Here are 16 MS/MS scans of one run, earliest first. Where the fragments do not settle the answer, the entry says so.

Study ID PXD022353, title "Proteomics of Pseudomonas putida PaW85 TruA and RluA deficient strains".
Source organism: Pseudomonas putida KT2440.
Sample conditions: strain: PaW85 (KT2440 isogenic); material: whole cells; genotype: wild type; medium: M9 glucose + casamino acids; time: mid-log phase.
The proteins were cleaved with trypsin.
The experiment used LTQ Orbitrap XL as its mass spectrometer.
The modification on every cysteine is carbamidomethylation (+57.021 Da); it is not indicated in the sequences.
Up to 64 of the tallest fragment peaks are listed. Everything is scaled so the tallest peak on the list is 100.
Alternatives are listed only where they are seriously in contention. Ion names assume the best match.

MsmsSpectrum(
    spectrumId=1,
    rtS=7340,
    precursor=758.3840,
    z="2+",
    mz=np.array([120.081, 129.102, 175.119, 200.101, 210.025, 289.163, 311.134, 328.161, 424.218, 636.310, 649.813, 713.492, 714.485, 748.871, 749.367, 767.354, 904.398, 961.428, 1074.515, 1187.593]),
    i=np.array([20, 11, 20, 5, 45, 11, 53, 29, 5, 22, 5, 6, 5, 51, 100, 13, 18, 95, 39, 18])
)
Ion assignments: 175.119 y1+; 289.163 y3+; 636.310 y6+; 767.354 y7+; 904.398 y8+; 961.428 y9+; 1074.515 y10+; 1187.593 y11+; 200.101 b2+; 328.161 b3+; 649.813 y12-NH3++; 311.134 b3-NH3+; 424.218 b4-NH3+; 748.871 precursor-H2O++; 749.367 precursor-NH3++; 120.081 F immonium
Match: QAQLLGHMAFEGGR with an M+1 precursor (99%)
Mods: none
Theoretical neutral mass: 1513.7460 Da
Order not fixed by the main ion series: Q1-A2, A9-E11

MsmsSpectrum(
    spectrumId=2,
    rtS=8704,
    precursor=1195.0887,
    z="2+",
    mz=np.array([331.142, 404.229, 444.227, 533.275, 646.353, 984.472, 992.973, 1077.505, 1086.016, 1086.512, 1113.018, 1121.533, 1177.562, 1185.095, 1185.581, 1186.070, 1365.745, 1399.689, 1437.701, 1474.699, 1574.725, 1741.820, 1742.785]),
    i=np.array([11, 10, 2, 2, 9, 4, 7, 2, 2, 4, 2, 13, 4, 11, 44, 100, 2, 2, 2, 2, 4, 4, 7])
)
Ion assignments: 404.229 y3+; 533.275 y4+; 646.353 y5+; 1437.701 y11+; 1574.725 y12+; 331.142 b3+; 444.227 b4+; 1399.689 b11+; 1742.785 b14+; 992.973 b16++; 1086.016 b17++; 1121.533 b18++; 1086.512 y17-NH3++; 984.472 b16-NH3++; 1077.505 b17-NH3++; 1113.018 b18-NH3++; 1185.581 precursor-H2O++; 1186.070 precursor-NH3++
Match: QAMIIEQHYQ(+0.98)RPMDIEWAK with an M+1 precursor (85%)
Mods: deamidation on Q10
Theoretical neutral mass: 2387.1402 Da
Order not fixed by the main ion series: Q1-M3, I5-Q7, Y9-R11, P12-D14

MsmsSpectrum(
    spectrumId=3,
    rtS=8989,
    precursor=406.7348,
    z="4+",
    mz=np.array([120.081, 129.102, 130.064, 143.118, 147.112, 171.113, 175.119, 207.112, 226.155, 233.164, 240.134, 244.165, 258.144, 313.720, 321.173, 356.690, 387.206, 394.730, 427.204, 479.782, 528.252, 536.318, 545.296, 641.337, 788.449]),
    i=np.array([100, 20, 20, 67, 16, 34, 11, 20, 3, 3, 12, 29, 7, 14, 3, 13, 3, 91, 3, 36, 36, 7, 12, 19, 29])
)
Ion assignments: 147.112 y1+; 244.165 y2+; 788.449 y7+; 394.730 y7++; 479.782 y9++; 536.318 y10++; 171.113 b2+; 258.144 b3+; 129.102 y1-H2O+; 226.155 y2-H2O+; 240.134 b3-H2O+; 387.206 b4-H2O+; 143.118 a2+; 545.296 int(PGPRH); 120.081 F immonium
Match: AVSFFLGLPGPRHPK with an M+1 precursor (99%)
Mods: none
Theoretical neutral mass: 1621.9093 Da
Order not fixed by the main ion series: A1-V2, G7-L8, P9-H13

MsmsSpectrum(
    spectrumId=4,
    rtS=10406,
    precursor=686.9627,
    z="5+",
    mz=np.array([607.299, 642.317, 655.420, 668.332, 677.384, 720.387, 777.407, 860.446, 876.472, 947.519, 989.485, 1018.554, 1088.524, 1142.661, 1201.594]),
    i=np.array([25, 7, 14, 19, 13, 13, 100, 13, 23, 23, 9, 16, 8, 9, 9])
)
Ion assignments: 607.299 y6+; 720.387 y7+; 777.407 y8+; 876.472 y9+; 947.519 y10+; 1018.554 y11+; 677.384 b13++
Match: LVLTSANGQDIKLDN(+0.98)GSGVTGQGALAAVGLNSGTTK with an M+2 precursor (30%); LVLTSAN(+0.98)GQDIKLDNGSGVTGQGALAAVGLNSGTTK with an M+2 precursor (25%)

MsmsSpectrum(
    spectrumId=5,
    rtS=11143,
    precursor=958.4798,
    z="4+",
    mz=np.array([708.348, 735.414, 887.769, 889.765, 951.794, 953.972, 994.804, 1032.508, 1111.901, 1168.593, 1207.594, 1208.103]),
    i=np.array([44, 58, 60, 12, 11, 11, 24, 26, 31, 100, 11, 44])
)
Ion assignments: 735.414 y7+; 708.348 y13++; 887.769 y24+++; 1168.593 b11+; 1207.594 b22++; 1208.103 b22++ isotope
Match: ALALLNRDGEDPAQVDVRDEHVHDADELFAVVSGR with an M+2 precursor (60%)

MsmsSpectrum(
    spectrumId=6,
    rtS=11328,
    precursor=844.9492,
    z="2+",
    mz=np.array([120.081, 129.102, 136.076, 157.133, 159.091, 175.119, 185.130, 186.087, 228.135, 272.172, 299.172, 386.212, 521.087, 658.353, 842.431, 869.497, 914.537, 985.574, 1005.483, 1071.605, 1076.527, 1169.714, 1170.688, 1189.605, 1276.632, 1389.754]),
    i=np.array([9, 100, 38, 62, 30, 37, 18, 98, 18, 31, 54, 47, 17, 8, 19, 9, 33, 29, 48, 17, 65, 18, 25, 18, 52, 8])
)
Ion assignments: 175.119 y1+; 272.172 y2+; 386.212 y3+; 842.431 y7+; 1005.483 y8+; 1076.527 y9+; 1189.605 y10+; 1276.632 y11+; 1389.754 y12+; 186.087 b2+; 299.172 b3+; 157.133 int(LA-CO); 185.130 int(LA); 136.076 Y immonium; 159.091 W immonium
Match: GQILSLAYNGWVNPR with an M+1 precursor (99%)
Mods: none
Theoretical neutral mass: 1686.8842 Da
Order not fixed by the main ion series: G1-Q2, N9-V12

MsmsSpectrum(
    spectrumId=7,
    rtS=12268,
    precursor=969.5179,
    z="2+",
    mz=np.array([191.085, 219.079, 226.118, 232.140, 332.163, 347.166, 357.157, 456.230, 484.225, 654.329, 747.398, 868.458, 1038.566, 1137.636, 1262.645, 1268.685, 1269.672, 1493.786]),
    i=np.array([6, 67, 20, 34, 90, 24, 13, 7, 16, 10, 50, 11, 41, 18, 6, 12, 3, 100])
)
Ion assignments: 232.140 y2+; 347.166 y3+; 484.225 y4+; 654.329 y6+; 868.458 y8+; 1038.566 y10+; 1137.636 y11+; 1268.685 y12+; 1493.786 y14+; 747.398 y14++; 219.079 b2+; 332.163 b3+; 191.085 a2+; 226.118 int(PQ); 357.157 int(PQM); 456.230 int(PQMV)
Match: SMILPQMVGLTIAVHN(+0.98)GR (99%)
Mods: deamidation on N16
Theoretical neutral mass: 1937.0227 Da
Order not fixed by the main ion series: S1-M2, P5-Q6, G9-L10, T11-I12, A13-V14, G17-R18

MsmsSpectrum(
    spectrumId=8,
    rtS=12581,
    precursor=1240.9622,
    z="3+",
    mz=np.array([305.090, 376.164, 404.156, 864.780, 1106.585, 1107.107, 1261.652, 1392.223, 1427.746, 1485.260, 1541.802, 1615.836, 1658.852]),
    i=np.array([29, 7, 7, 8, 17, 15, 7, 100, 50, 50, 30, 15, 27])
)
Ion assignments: 1261.652 y11+; 1106.585 y20++; 1392.223 y25++; 1427.746 y26++; 1485.260 y27++; 1541.802 y28++; 1658.852 y30++; 305.090 b3+; 404.156 b4+; 376.164 a4+
Match: SCGVSFLDAPTEMLPAALHYLGKPTDSTKKEDLK with an M+1 precursor (60%)

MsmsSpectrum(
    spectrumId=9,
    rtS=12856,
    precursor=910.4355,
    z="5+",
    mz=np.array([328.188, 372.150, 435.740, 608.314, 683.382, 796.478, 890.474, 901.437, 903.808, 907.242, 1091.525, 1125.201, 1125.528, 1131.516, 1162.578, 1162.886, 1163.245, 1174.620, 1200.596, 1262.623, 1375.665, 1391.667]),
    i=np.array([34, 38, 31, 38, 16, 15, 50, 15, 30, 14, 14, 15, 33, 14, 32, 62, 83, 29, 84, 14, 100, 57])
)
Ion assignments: 683.382 y6+; 796.478 y7+; 328.188 y8+++; 1375.665 y11+; 1162.578 y30+++; 372.150 b4+
Match: NDAATSNSWLLTPNDEFGGRRPIDMTNPVDYDWLQSHIAK with an M+3 precursor (30%); NDAATSN(+0.98)SWLLTPNDEFGGRRPIDMTNPVDYDWLQSHIAK with an M+2 precursor (10%); NDAATSNSWLLTPN(+0.98)DEFGGRRPIDMTNPVDYDWLQSHIAK with an M+2 precursor (10%); NDAATSNSWLLTPNDEFGGRRPIDMTN(+0.98)PVDYDWLQSHIAK with an M+2 precursor (5%)

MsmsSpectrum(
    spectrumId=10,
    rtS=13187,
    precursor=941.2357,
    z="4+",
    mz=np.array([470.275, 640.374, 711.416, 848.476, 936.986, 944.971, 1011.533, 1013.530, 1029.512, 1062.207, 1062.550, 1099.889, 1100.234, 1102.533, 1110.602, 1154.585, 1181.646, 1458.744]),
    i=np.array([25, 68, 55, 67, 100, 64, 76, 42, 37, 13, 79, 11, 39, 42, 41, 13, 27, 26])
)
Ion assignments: 470.275 y4+; 640.374 y6+; 711.416 y7+; 848.476 y8+; 1011.533 y9+; 1110.602 y10+; 1181.646 y11+; 1458.744 y13+; 936.986 y17++; 1062.207 y28+++; 1099.889 y29+++; 944.971 b17++; 1102.533 b20++; 1062.550 y28+++ isotope
Match: AGTAYLFLANHRDIVMDPAFVNYAVYHAGLPTPR with an M+1 precursor (90%)
Mods: none
Theoretical neutral mass: 3759.8984 Da
Order not fixed by the main ion series: A1-Y5, F7-D17, P18-F20, N22-Y23, G29-L30, P31-R34

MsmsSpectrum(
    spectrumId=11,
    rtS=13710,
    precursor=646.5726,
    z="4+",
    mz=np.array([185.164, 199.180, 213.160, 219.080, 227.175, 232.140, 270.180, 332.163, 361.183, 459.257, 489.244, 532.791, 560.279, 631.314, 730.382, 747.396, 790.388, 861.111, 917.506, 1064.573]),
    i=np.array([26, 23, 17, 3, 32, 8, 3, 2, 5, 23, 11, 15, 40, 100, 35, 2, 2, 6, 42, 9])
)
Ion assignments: 232.140 y2+; 361.183 y3+; 489.244 y4+; 560.279 y5+; 631.314 y6+; 730.382 y7+; 213.160 b2+; 270.180 b3+; 790.388 b16++; 185.164 a2+
Match: IVGVDAGVSVAHVMEDCLVAAQEGR with an M+1 precursor (90%)
Mods: only the fixed ones
Theoretical neutral mass: 2581.2629 Da
Order not fixed by the main ion series: I1-V2, V4-D16, C17-L18, G24-R25

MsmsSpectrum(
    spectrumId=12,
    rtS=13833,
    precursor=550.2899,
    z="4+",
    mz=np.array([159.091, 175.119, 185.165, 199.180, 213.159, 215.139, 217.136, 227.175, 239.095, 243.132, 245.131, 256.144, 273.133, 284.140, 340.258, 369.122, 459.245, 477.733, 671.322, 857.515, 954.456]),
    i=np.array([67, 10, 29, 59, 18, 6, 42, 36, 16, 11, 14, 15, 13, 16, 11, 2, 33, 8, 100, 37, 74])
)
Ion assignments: 175.119 y1+; 459.245 y3+; 671.322 y5+; 954.456 y7+; 477.733 y7++; 227.175 b2+; 340.258 b3+; 199.180 a2+; 185.165 int(IV-CO); 213.159 int(IV); 256.144 int(WP-CO); 284.140 int(WP); 159.091 W immonium
Match: LLIVQGTAFNWPWPDHFR with an M+1 precursor (90%)
Mods: none
Theoretical neutral mass: 2196.1269 Da
Order not fixed by the main ion series: V4-W11, P12-W13, P14-D15, H16-F17

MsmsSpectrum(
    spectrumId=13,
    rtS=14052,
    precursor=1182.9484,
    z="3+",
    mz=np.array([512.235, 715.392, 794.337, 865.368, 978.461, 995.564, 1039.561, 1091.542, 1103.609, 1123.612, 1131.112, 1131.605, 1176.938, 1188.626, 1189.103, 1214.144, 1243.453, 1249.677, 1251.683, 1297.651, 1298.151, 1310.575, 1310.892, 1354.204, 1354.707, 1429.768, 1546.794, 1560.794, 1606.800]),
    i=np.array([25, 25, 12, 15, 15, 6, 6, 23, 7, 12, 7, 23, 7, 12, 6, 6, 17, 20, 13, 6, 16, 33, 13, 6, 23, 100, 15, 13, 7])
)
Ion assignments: 794.337 y7+; 865.368 y8+; 978.461 y9+; 1091.542 y10+; 1606.800 y15+; 995.564 b9+; 1251.683 b11+; 1176.938 precursor-NH3+++
Match: LLNQADRLAQQKGDQFISSELVLLAAMDENSK with an M+1 precursor (90%)
Mods: none
Theoretical neutral mass: 3544.8195 Da
Order not fixed by the main ion series: L1-A9, K12-I17, S18-V22, A26-K32

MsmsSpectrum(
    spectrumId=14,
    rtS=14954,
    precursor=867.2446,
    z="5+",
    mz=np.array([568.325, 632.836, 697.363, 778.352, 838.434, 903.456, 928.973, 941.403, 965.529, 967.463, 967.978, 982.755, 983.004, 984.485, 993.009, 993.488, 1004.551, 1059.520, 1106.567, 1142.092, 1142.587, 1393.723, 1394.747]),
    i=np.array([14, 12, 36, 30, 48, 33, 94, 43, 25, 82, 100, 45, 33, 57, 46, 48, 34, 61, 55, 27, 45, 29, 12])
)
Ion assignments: 928.973 y16++; 993.009 y17++; 1106.567 y19++; 1142.092 y20++; 965.529 b8+; 568.325 b10++; 632.836 b11++; 1393.723 b12+; 697.363 b12++; 838.434 b15++; 967.463 b17++; 1059.520 b19++; 984.485 y17-NH3++; 1004.551 b9-H2O+; 1142.587 y20++ isotope
Match: KPGHFVWIGLEEPNAEELANLQSQFNLHELAIEDALEK with an M+3 precursor (90%)
Mods: none
Theoretical neutral mass: 4328.1754 Da
Order not fixed by the main ion series: K1-I8, G9-L10, P13-A15, N20-L21, S23-K38

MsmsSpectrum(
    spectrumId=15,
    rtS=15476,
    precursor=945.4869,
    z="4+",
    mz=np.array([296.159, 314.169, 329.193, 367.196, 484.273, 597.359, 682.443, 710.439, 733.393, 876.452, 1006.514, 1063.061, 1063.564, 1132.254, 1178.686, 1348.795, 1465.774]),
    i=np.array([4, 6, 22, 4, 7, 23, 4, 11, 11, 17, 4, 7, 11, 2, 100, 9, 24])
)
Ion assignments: 876.452 y8+; 1465.774 y13+; 733.393 y13++; 1006.514 y18++; 1063.061 y19++; 314.169 b3+; 484.273 b5+; 296.159 b3-H2O+; 367.196 b4-H2O+; 1063.564 y19++ isotope
Match: EALAVDNFGHASLNTLLEGNFVPHELLPAFESVAR with an M+1 precursor (55%)

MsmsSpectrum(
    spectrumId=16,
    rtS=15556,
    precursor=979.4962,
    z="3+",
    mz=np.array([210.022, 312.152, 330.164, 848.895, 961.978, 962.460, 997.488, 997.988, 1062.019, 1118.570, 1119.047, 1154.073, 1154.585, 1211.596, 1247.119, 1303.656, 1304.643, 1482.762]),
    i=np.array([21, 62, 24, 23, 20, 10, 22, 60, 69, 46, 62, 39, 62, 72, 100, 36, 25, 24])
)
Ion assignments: 848.895 y15++; 961.978 y17++; 997.488 y18++; 1062.019 y19++; 1118.570 y20++; 1154.073 y21++; 1211.596 y22++; 1247.119 y23++; 1303.656 y24++; 330.164 b3+; 312.152 b3-H2O+; 997.988 y18++ isotope
Match: ESILADALEALIGAIYLDADMDTARER with an M+1 precursor (90%)
Mods: none
Theoretical neutral mass: 2934.4645 Da
Order not fixed by the main ion series: E1-I3, G13-R27